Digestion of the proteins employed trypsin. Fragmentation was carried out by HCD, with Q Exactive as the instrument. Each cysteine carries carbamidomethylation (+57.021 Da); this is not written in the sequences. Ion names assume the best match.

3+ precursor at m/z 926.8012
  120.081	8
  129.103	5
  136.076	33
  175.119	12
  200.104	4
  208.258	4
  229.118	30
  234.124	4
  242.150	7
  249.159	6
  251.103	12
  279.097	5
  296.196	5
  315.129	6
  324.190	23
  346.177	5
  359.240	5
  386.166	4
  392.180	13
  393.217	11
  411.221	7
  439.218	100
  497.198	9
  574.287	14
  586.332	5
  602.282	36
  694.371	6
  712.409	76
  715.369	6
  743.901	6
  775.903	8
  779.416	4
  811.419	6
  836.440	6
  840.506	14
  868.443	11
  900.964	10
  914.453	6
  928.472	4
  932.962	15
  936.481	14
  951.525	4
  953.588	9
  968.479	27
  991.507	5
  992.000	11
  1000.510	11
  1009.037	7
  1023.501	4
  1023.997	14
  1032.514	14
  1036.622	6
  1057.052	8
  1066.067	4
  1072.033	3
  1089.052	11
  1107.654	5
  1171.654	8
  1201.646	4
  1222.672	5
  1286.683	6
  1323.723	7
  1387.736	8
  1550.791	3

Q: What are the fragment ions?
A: 136.08 -> immonium Y, 175.12 -> y1, 200.10 -> internal QA, 229.12 -> internal LD, 242.15 -> internal LQ, 251.10 -> internal DY-CO, 279.10 -> internal DY, 296.20 -> a3, 315.13 -> internal AEN, 324.19 -> b3, 359.24 -> y3, 386.17 -> internal AENA, 392.18 -> internal LDY, 411.22 -> a4, 439.22 -> b4, 574.29 -> a5, 586.33 -> y10++, 602.28 -> b5, 694.37 -> y12++, 712.41 -> y6, 715.37 -> b6, 743.90 -> y13-CH4SO++, 775.90 -> y13++, 811.42 -> y14++, 836.44 -> y15-CH4SO++, 840.51 -> y7, 868.44 -> y15++, 900.96 -> y16-CH4SO++, 914.45 -> b8, 932.96 -> y16++, 936.48 -> y17-CH4SO++, 953.59 -> y8, 968.48 -> y17++, 1000.51 -> y18-CH4SO++, 1023.50 -> y18-H2O++, 1024.00 -> y18-NH3++, 1032.51 -> y18++, 1036.62 -> y9-CH4SO, 1057.05 -> y19-CH4SO++, 1089.05 -> y19++, 1107.65 -> y10-CH4SO, 1171.65 -> y10, 1286.68 -> y11, 1387.74 -> y12, 1550.79 -> y13

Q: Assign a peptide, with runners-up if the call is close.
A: [Gln->pyro-Glu]-QVLDYLQAENAYTDAM[Oxidation]LKPQQALR, probability 99%

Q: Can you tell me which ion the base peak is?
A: The peak at m/z 439.218 comes from b4, that is, the first 4 residues (QVLD), charge 1+.

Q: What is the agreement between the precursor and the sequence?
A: The computed m/z is 926.7971; the error is therefore +4.4 ppm.

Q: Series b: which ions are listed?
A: b3, b4, b5, b6 and b8.